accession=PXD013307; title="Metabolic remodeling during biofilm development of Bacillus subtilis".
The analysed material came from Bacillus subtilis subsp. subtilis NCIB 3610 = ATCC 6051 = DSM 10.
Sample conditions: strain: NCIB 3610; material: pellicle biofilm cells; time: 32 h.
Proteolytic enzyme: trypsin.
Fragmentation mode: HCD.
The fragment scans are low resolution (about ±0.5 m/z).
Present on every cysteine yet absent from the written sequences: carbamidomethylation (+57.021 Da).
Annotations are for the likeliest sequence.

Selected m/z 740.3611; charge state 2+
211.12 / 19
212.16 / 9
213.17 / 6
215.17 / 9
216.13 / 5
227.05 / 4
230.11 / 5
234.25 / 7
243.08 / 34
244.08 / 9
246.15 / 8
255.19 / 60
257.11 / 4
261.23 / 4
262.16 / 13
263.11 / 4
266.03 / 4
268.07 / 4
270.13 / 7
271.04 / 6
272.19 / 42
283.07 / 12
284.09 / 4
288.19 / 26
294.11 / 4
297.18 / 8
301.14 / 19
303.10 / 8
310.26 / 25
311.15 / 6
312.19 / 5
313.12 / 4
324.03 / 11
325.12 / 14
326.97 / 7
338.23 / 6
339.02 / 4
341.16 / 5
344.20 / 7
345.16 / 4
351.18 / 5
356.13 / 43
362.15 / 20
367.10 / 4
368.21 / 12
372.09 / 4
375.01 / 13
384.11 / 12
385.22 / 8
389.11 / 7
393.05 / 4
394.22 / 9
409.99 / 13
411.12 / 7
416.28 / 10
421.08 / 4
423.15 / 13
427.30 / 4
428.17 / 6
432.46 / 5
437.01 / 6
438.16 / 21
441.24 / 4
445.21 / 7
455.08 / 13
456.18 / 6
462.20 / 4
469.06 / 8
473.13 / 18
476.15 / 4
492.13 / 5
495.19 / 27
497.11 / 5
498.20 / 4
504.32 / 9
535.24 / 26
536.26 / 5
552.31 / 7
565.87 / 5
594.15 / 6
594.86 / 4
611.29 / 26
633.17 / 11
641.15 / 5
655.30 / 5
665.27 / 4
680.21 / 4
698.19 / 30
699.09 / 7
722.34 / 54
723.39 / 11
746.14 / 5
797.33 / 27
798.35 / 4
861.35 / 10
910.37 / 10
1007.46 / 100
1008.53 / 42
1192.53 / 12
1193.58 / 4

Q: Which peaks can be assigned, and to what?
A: 262.16 y2 +DK; 375.01 y3 +I; 535.24 y4 +C; 698.19 y5 +Y; 797.33 y6 +V; 910.37 y7 +I; 1007.46 y8 +P; 504.32 y8^2; 1192.53 y10 +GQ; 288.19 b3 +TAD; 473.13 b5 +GQ; 680.21 y5-H2O; 270.13 b3-H2O; 326.97 b4-H2O; 455.08 b5-H2O; 552.31 b6-H2O; 665.27 b7-H2O; 445.21 a5; 536.26 y4 isotope; 699.09 y5 isotope; 798.35 y6 isotope; 1008.53 y8 isotope; 1193.58 y10 isotope

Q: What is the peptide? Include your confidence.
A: TADGQPIVYCIDK (very high, 99%)